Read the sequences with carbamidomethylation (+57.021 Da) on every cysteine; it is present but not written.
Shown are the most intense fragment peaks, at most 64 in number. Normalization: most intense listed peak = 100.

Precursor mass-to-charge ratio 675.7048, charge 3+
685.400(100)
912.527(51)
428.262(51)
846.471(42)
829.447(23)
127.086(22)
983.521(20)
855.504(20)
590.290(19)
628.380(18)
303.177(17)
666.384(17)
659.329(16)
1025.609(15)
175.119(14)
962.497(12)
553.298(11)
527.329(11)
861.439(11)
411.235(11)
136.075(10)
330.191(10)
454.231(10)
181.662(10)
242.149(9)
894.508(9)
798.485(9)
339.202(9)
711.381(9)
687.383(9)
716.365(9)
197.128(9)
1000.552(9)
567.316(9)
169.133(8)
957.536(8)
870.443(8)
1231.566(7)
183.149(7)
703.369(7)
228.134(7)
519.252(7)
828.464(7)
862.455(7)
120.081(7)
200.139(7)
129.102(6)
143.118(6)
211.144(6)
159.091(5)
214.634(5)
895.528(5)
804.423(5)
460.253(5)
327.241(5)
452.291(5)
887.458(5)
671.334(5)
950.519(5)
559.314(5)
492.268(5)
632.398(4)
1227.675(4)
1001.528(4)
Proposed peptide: LAGLQPVAEALTGTIATDQR
Estimated confidence: probable
Could also be: none
PTMs: none | Calculated mass: 2024.0902 Da | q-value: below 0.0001 | Protein's organism: Mycobacterium tuberculosis | Measured neutral mass: 2024.093 Da | Order not shown by the fragments: L1-G3, L4-A10, T17-D18
Peak identities: 590.290 y5, 303.177 y2, 175.119 y1, 962.497 y9, 861.439 y8, 242.149 b3, 703.369 y6, 519.252 y4, 862.455 b9-NH3, 804.423 y7, 950.519 b10

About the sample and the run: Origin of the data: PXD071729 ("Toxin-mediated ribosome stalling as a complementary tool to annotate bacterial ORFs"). The sample was taken from Mycobacterium tuberculosis H37Rv. Digestion of the proteins employed trypsin. Mass spectrometer used: Orbitrap Eclipse.